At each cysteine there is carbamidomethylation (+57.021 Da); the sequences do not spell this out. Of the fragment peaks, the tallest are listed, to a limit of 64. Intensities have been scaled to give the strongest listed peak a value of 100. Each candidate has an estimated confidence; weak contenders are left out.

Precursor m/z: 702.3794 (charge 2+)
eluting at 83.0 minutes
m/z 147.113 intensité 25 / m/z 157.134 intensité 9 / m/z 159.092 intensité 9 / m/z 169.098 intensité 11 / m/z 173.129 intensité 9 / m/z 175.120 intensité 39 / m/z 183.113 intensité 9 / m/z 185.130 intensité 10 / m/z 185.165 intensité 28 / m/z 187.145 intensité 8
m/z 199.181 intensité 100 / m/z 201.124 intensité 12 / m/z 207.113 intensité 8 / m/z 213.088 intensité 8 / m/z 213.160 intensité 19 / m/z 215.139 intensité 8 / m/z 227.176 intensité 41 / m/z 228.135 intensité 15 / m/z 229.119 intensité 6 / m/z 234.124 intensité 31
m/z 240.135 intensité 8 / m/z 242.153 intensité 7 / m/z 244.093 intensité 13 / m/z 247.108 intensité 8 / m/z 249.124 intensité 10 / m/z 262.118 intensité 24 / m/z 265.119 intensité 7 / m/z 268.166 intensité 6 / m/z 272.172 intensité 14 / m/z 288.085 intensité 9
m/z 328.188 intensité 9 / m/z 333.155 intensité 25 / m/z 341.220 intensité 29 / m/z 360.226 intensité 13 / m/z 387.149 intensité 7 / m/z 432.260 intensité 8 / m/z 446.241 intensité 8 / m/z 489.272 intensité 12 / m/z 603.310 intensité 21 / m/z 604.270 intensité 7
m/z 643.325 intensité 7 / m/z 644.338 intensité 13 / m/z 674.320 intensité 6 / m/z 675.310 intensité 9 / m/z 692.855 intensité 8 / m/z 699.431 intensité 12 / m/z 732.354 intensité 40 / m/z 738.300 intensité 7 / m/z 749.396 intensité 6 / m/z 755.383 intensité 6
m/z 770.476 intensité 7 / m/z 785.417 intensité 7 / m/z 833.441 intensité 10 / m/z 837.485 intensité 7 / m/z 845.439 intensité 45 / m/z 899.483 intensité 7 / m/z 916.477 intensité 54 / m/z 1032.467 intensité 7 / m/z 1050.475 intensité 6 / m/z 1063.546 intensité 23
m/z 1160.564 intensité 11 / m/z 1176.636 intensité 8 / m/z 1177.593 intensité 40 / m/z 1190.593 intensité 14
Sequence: LINFAIENENVK (very strong)
Elemental formula: C63H102N16O20 | Mass error: -1.0 ppm | Bond coverage: 9 of 11 | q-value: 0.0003 | Protein match: C14orf124 protein (733038, Q1HPI3) | Residues: 204-215 | Taxon: Bombyx mori | Precursor neutral mass: 1402.744 Da
Fragment assignments:
m/z 147.113 intensité 25 y1 / m/z 157.134 intensité 9 int AI-CO / m/z 159.092 intensité 9 ? / m/z 169.098 intensité 11 ? / m/z 173.129 intensité 9 ? / m/z 175.120 intensité 39 ? / m/z 183.113 intensité 9 ? / m/z 185.130 intensité 10 int AI / m/z 185.165 intensité 28 ? / m/z 187.145 intensité 8 ?
m/z 199.181 intensité 100 a2 / m/z 201.124 intensité 12 ? / m/z 207.113 intensité 8 ? / m/z 213.088 intensité 8 ? / m/z 213.160 intensité 19 ? / m/z 215.139 intensité 8 ? / m/z 227.176 intensité 41 b2 / m/z 228.135 intensité 15 int IN / m/z 229.119 intensité 6 ? / m/z 234.124 intensité 31 int NF-CO
m/z 240.135 intensité 8 ? / m/z 242.153 intensité 7 ? / m/z 244.093 intensité 13 int EN / m/z 247.108 intensité 8 ? / m/z 249.124 intensité 10 ? / m/z 262.118 intensité 24 int NF / m/z 265.119 intensité 7 ? / m/z 268.166 intensité 6 ? / m/z 272.172 intensité 14 ? / m/z 288.085 intensité 9 ?
m/z 328.188 intensité 9 ? / m/z 333.155 intensité 25 int NFA / m/z 341.220 intensité 29 b3 / m/z 360.226 intensité 13 y3 / m/z 387.149 intensité 7 ? / m/z 432.260 intensité 8 ? / m/z 446.241 intensité 8 int INFA / m/z 489.272 intensité 12 y4 / m/z 603.310 intensité 21 y5 / m/z 604.270 intensité 7 ?
m/z 643.325 intensité 7 ? / m/z 644.338 intensité 13 ? / m/z 674.320 intensité 6 ? / m/z 675.310 intensité 9 ? / m/z 692.855 intensité 8 ? / m/z 699.431 intensité 12 ? / m/z 732.354 intensité 40 y6 / m/z 738.300 intensité 7 ? / m/z 749.396 intensité 6 ? / m/z 755.383 intensité 6 ?
m/z 770.476 intensité 7 ? / m/z 785.417 intensité 7 ? / m/z 833.441 intensité 10 ? / m/z 837.485 intensité 7 ? / m/z 845.439 intensité 45 y7 / m/z 899.483 intensité 7 ? / m/z 916.477 intensité 54 y8 / m/z 1032.467 intensité 7 ? / m/z 1050.475 intensité 6 ? / m/z 1063.546 intensité 23 y9
m/z 1160.564 intensité 11 y10-NH3 / m/z 1176.636 intensité 8 ? / m/z 1177.593 intensité 40 y10 / m/z 1190.593 intensité 14 ?

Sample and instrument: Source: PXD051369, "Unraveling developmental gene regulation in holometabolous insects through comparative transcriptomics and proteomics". Sample origin: Bombyx mori. The sample: material: whole animal; time: pupa, day 3 post-pupation; stage: pupa. Enzyme used for proteolysis: trypsin. The spectra come from Orbitrap Exploris 480, and fragmentation was by HCD.